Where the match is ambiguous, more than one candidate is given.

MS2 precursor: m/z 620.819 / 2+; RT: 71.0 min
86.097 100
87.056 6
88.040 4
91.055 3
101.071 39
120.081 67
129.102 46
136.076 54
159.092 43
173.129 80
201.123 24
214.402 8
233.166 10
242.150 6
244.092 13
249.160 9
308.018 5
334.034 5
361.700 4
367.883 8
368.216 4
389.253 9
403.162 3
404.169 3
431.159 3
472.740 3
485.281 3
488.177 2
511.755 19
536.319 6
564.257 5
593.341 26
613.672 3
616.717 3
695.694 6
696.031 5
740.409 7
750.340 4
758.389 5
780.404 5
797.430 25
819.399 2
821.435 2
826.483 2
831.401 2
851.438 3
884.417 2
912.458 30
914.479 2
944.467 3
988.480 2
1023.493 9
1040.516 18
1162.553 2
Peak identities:
389.253 y3
536.319 y4
593.341 y5
740.409 y6
797.430 y7
912.458 y8
1040.516 y9
201.123 b2
361.700 y6-H2O++
780.404 y7-NH3
1023.493 y9-NH3
511.755 y9-H2O++
173.129 a2
242.150 LQ internal
244.092 QD internal
86.097 immonium L/I
88.040 immonium D
101.071 immonium Q
120.081 immonium F
Possible identities: {"SLQDGFGFTLR": "99%"}
Mods: none
Theoretical neutral mass: 1239.6248 Da
Bond coverage: 7 of 10
Species: Mus musculus
Precursor neutral mass: 1239.623 Da
Order not fixed by the main ion series: S1-L2, T9-R11

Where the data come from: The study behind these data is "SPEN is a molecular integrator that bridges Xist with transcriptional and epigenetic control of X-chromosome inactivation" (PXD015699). The sample was taken from Mus musculus. The study asks how the Xist-binding protein SPEN mediates gene silencing during X-chromosome loss of activity in mouse embryos and embryonic stem cells. Proteomics after GFP-trap pull-down from nuclear extracts was used to identify protein partners of SPEN's SPOC domain. Recorded for this sample: material: nuclear extract; extract: GFP-trap immunoprecipitate. Cleavage enzyme: trypsin. The fragmentation method was HCD, and the measurements were made on Q Exactive HF-X.